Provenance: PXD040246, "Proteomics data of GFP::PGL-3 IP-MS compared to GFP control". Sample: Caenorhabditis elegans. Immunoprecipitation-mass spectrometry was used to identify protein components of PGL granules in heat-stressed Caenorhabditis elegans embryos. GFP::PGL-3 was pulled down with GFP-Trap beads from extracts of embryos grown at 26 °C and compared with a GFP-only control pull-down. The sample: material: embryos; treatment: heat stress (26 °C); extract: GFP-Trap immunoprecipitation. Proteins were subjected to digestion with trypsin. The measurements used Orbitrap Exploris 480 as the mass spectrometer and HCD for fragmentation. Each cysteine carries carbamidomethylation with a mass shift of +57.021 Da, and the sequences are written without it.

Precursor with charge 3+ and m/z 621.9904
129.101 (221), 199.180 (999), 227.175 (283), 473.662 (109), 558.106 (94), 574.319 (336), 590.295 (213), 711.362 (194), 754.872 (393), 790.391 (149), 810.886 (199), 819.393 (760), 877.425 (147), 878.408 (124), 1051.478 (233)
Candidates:
1. IIESLEKSSSSEPSATAK (probable, 90%)
PTMs: none
Mass error: +1.1 ppm
Explained intensity: 93%
Backbone bonds with an ion: 8 of 17
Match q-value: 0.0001
From protein: Guanyl-specific ribonuclease pgl-3 (pgl-3, G5EBV6)
Protein's organism: Caenorhabditis elegans
Neutral mass: 1862.949 Da
Residues the ladder does not order: L5-E6, S11-E12, P13-K18
Annotated peaks: 199.180: a2; 819.393: y16^2; 754.872: y15^2; 574.319: y6; 227.175: b2; 1051.478: y11; 129.101: y1-H2O; 590.295: y12^2; 810.886: y16-NH3^2; 711.362: y14^2; 790.391: y8; 877.425: y9